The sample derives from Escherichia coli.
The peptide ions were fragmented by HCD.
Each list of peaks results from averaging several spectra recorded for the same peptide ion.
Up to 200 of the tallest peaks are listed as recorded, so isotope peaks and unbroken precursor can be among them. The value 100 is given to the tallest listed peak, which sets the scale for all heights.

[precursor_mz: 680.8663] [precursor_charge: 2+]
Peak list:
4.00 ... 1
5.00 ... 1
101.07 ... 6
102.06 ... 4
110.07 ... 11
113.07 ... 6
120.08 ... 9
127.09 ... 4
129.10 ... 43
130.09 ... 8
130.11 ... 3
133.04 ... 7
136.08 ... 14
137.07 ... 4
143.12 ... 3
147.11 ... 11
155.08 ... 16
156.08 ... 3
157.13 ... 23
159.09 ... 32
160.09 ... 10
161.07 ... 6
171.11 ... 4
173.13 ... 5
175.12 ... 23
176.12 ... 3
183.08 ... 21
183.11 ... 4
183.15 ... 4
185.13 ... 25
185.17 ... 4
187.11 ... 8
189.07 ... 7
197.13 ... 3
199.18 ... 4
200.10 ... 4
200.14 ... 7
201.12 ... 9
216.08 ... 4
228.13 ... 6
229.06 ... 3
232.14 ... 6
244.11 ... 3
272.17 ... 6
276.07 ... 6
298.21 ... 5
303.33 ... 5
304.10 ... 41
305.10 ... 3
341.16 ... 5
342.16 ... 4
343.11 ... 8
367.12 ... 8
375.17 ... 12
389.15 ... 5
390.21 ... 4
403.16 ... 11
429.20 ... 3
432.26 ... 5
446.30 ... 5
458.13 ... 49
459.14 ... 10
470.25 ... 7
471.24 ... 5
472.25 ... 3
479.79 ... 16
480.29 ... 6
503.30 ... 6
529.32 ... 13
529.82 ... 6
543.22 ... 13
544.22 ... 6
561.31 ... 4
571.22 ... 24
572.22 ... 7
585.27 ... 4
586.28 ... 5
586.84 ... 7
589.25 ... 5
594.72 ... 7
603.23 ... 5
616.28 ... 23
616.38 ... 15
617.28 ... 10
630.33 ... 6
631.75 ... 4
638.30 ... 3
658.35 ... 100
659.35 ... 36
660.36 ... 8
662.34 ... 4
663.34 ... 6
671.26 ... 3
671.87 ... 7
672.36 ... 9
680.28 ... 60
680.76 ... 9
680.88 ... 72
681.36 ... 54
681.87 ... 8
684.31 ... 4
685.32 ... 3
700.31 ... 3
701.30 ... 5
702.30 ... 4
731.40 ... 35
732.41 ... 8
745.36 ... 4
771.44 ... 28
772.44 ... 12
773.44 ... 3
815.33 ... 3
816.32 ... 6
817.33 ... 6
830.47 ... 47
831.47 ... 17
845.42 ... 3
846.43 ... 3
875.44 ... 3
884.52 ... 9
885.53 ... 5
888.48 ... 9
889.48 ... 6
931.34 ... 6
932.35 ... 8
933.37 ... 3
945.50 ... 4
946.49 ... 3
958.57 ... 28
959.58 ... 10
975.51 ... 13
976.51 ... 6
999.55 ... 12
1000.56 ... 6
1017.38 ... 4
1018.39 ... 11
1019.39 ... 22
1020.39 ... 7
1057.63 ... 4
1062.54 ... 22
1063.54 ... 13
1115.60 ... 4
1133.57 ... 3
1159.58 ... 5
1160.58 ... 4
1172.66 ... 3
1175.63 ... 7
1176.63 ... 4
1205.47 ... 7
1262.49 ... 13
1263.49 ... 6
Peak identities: 175.12 -> y1 | 390.21 -> y3 | 503.30 -> y4 | 616.38 -> y5 | 731.40 -> y6 | 830.47 -> y7 | 958.57 -> y8 | 479.79 -> y8^2+ | 1057.63 -> y9 | 529.32 -> y9^2+ | 1172.66 -> y10 | 586.84 -> y10^2+ | 189.07 -> b2 | 304.10 -> b3 | 403.16 -> b4 | 630.33 -> b6 | 745.36 -> b7 | 161.07 -> a2 | 375.17 -> a4 | 671.87 -> parent-18^2+ | 672.36 -> parent-17^2+ | 176.12 -> y1 isotope | 305.10 -> b3 isotope | 480.29 -> y8^2+ isotope | 529.82 -> y9^2+ isotope | 732.41 -> y6 isotope | 831.47 -> y7 isotope | 959.58 -> y8 isotope
Possible peptides:
  GMDVKVDLINTR (prob. 99%)
Elemental formula: C57H101N17O19S; Monoisotopic mass: 1359.7180 Da; Intensity explained: 22%; Source protein: Soluble pyridine nucleotide transhydrogenase (sthA, P27306); Species: Escherichia coli